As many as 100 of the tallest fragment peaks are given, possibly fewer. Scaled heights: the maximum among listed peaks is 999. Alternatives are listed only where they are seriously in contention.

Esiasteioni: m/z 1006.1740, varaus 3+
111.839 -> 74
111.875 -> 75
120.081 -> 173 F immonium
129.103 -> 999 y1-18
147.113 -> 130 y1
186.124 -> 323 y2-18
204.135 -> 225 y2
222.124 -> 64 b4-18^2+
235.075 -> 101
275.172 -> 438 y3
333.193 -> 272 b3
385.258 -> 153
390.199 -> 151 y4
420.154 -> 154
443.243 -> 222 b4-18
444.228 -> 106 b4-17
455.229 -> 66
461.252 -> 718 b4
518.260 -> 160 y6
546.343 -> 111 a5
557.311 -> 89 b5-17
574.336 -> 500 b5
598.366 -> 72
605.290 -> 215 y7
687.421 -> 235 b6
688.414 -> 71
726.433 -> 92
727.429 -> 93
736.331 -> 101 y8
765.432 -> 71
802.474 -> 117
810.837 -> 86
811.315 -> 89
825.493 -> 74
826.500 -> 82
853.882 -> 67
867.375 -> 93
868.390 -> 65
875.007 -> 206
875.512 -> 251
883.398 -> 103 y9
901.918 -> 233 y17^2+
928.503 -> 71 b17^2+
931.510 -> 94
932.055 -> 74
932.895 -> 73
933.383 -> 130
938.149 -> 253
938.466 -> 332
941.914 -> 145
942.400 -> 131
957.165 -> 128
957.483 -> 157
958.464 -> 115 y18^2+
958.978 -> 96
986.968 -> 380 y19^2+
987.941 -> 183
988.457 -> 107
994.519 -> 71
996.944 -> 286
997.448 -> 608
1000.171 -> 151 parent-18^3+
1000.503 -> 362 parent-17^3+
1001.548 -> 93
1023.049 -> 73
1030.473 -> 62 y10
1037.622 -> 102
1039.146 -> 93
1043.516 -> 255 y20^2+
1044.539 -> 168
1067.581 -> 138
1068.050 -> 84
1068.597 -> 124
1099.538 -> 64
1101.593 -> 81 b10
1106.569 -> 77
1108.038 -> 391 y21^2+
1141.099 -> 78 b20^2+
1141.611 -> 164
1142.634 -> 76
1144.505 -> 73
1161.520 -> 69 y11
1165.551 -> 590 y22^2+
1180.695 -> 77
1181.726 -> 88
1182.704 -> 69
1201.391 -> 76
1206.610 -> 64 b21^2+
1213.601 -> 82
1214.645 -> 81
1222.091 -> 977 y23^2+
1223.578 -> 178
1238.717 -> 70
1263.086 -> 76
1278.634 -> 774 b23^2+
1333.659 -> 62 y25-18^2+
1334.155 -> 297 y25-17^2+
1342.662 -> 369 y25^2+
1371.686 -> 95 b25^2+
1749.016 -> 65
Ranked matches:
1. FGKQILDELGIGGERLEMFFMSGADAGK, almost certain
Mass error: +5.6 ppm | Matched intensity: 60% | Species: Methanococcus maripaludis | Precursor neutral mass: 3015.500 Da

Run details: The study covers Nitratidesulfovibrio vulgaris str. Hildenborough and Methanococcus maripaludis S2. Sample conditions: treatment: monoculture; material: whole cells; medium: CCMA medium, anaerobic, 37 °C; time: stationary phase. Protease: trypsin. Data were collected with HCD fragmentation on Orbitrap Exploris 480.